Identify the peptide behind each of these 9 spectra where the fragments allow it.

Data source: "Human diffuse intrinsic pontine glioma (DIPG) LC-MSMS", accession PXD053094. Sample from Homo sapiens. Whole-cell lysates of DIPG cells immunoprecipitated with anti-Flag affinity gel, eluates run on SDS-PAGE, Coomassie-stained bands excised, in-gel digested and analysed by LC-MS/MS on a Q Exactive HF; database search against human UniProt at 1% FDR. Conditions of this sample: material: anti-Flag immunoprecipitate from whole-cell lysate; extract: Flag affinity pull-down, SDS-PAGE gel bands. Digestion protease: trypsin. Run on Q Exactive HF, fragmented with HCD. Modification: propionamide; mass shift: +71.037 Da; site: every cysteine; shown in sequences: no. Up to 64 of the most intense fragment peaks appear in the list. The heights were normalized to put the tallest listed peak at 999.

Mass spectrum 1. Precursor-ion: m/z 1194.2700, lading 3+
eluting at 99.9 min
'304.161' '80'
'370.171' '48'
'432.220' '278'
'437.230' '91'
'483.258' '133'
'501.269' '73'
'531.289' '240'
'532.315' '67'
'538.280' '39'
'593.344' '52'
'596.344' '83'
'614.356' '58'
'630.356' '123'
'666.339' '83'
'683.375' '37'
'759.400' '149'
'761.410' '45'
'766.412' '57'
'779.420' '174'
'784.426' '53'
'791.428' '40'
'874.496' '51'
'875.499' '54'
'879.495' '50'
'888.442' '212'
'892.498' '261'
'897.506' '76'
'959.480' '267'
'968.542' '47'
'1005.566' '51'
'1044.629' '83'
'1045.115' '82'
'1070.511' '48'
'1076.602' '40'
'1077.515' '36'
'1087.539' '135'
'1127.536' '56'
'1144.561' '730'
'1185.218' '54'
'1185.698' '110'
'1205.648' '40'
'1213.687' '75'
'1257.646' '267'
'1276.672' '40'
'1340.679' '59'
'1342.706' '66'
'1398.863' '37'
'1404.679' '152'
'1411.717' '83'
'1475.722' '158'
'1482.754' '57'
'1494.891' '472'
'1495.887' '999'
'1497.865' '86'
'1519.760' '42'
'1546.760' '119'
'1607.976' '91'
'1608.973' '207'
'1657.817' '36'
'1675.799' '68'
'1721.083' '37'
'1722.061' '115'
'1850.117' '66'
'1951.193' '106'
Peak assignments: no ion series assigned
Candidate: no confident match

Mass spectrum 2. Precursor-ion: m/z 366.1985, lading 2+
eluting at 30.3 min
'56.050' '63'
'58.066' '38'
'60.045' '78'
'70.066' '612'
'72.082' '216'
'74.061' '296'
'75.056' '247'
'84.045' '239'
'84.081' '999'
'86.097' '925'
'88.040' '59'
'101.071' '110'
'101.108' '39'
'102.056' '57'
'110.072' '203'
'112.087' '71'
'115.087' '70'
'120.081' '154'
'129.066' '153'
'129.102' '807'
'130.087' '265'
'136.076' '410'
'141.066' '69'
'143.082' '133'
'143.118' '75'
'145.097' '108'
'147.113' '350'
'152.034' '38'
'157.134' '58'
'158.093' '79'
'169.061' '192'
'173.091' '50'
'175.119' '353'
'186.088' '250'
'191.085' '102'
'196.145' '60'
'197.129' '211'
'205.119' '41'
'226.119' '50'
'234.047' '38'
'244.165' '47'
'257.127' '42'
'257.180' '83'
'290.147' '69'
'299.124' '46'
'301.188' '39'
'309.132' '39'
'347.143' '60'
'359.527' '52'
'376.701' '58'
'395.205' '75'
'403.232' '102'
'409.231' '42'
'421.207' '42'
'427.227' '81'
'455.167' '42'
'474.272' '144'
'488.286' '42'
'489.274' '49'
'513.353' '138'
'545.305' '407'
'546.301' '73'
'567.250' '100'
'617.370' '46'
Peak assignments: no ion series assigned
Candidate: no reliable match

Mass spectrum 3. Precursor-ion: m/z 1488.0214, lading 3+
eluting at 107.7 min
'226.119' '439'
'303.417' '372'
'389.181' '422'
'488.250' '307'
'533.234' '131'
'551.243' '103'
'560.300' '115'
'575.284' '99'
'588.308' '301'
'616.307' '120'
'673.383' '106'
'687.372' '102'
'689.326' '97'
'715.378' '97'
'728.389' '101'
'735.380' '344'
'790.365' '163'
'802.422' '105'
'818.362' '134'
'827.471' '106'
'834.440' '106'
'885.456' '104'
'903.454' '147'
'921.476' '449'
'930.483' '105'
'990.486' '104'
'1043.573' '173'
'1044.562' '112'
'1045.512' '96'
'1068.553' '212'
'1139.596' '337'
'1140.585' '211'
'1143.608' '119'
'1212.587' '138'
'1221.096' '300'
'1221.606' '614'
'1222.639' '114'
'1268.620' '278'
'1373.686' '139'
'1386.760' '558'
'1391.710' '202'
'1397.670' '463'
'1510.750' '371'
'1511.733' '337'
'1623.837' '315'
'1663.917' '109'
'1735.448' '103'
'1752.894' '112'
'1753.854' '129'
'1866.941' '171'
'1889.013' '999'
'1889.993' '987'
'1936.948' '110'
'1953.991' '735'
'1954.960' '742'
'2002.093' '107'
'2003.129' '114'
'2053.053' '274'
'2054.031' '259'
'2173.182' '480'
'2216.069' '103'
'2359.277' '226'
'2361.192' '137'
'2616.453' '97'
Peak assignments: no ion series assigned
Candidate: unassigned

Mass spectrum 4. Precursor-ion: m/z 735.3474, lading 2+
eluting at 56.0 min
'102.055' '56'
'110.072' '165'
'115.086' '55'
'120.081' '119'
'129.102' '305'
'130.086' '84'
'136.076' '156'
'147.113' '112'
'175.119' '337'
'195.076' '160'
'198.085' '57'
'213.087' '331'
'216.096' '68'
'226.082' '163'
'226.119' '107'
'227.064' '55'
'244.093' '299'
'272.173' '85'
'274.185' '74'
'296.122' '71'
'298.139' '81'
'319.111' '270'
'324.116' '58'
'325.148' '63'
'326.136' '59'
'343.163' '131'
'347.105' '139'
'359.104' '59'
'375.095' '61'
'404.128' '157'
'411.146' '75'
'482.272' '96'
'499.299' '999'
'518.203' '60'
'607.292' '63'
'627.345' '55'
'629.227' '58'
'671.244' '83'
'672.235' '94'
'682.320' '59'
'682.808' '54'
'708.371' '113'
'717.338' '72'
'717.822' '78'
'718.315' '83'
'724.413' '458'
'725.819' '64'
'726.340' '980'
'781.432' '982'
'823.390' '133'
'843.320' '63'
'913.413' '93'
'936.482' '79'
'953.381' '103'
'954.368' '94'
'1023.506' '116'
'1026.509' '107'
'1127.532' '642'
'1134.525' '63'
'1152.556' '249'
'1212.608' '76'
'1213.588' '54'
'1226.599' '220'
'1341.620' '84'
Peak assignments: no ion series assigned
Candidate: unknown

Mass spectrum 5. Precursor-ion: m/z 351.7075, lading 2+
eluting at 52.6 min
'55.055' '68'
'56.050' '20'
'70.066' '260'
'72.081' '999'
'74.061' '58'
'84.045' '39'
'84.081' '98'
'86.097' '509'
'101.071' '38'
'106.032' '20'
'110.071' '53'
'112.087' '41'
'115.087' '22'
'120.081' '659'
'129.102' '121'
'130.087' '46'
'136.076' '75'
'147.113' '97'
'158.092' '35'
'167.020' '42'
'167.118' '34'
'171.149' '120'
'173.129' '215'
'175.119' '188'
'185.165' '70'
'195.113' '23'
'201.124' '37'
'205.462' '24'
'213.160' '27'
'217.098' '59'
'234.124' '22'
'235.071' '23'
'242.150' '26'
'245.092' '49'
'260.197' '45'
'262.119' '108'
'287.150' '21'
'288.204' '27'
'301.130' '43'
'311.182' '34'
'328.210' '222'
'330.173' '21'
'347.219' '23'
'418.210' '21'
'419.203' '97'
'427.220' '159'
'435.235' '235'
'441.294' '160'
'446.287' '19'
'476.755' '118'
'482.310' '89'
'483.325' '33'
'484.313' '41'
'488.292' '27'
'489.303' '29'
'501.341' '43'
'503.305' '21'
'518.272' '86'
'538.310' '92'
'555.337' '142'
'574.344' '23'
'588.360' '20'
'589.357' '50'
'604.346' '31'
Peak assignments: no ion series assigned
Candidate: no peptide assigned

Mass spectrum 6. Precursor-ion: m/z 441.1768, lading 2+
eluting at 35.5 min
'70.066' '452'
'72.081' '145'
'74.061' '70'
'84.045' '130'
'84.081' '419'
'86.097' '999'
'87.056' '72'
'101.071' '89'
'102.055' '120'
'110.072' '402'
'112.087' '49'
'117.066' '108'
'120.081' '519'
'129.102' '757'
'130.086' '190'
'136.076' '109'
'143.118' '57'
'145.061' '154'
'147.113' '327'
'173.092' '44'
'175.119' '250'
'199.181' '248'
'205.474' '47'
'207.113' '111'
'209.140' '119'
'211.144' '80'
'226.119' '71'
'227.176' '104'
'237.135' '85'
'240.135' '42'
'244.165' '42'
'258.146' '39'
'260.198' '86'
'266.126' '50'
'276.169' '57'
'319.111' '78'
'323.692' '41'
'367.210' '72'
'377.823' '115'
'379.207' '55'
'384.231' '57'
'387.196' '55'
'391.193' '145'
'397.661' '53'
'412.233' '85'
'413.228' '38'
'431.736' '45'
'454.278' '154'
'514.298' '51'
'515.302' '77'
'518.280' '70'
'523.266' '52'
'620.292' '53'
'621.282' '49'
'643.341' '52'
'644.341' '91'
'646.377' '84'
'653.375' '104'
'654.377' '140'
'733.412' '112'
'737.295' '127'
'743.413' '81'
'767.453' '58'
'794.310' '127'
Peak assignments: Imm-R-17 at 112.087, a2 at 117.066, b2 at 145.061, y1 at 175.119, y7^2 at 397.661, y6 at 737.295, y7 at 794.310
Candidate: SGDDSACR
Est. probability: 0.35

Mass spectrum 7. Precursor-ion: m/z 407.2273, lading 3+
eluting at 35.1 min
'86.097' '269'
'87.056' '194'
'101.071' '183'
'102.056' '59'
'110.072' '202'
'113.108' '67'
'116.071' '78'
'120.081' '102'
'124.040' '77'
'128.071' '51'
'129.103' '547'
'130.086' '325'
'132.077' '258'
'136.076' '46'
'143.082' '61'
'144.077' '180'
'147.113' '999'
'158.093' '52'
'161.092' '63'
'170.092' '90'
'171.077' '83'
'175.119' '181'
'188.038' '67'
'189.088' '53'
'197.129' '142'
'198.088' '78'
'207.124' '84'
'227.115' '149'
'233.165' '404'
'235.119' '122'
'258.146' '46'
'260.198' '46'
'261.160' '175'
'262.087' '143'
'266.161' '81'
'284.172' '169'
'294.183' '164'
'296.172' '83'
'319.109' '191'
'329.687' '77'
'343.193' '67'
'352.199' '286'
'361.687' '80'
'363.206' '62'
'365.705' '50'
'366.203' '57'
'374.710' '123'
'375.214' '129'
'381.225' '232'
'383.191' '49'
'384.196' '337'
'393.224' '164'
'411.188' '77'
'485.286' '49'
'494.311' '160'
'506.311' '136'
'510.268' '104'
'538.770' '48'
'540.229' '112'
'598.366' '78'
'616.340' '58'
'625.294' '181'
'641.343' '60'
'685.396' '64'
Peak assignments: no ion series assigned
Candidate: no reliable match

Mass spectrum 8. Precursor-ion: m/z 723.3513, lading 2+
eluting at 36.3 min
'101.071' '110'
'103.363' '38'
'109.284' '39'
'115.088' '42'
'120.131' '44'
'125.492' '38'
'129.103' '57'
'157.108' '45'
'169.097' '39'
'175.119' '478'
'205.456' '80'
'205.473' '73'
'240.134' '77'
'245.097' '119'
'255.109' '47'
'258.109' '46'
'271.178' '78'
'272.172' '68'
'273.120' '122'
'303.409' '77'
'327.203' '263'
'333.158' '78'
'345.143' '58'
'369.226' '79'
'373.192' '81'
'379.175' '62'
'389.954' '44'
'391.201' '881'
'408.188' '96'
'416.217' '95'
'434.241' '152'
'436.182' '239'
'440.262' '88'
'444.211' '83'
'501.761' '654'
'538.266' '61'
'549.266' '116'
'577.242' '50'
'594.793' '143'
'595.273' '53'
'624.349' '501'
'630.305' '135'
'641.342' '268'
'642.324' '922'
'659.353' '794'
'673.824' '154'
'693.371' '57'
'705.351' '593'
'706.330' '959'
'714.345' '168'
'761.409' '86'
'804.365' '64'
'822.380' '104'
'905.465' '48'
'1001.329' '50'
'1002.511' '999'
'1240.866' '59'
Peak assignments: no ion series assigned
Candidate: no peptide assigned

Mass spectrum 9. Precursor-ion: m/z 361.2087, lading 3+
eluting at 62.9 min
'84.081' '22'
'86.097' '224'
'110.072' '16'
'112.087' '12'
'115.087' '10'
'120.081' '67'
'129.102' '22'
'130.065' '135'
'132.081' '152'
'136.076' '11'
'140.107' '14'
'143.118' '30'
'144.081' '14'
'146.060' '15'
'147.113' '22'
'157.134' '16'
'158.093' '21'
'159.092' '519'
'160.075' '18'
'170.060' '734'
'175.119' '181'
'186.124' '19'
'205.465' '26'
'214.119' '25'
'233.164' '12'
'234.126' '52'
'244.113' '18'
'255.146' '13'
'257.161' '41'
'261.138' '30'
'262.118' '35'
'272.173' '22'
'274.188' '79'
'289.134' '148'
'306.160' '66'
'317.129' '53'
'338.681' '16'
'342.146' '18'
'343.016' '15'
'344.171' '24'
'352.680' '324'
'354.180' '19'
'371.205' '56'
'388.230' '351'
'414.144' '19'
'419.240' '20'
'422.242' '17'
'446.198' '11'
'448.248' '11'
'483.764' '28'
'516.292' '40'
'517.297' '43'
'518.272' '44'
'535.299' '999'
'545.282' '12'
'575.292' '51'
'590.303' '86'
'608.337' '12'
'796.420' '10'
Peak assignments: no ion series assigned
Candidate: no peptide assigned